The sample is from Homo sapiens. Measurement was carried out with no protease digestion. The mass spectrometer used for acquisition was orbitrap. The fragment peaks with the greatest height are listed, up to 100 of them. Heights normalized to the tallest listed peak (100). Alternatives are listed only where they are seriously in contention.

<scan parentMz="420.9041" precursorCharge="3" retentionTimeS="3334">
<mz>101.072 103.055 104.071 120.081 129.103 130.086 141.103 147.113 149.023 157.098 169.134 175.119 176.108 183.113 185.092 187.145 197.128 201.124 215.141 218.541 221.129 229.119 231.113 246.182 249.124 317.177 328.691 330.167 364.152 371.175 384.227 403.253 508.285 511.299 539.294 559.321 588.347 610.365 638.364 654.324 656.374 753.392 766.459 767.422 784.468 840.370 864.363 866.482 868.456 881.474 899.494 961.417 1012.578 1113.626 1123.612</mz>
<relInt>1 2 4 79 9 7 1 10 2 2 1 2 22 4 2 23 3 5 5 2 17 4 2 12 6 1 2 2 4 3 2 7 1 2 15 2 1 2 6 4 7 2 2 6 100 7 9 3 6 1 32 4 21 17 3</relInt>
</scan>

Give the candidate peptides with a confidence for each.
FTIDPVRGEVK (high)

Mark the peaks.
784.468,y_7
120.081,F immonium
899.494,y_8
187.145,TI-CO internal
1012.578,y_9
221.129,a_2
1113.626,y_10
539.294,PVRGE internal
246.182,y_2
147.113,y_1
129.103,y_1-H2O
130.086,y_1-NH3
249.124,b_2
638.364,PVRGEV internal
201.124,ID-CO internal
215.141,TI internal
229.119,ID internal
197.128,PV internal
330.167,TID internal
766.459,y_7-H2O
231.113,b_2-H2O
384.227,y_7-NH3(2+)
169.134,PV-CO internal
588.347,y_5

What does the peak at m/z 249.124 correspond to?
The peak at m/z 249.124 belongs to b_2, i.e. the first 2 residues (FT), charge 1+.

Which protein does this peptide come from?
Protocadherin Fat 1 (FAT1, Q14517), residues 3383 to 3393.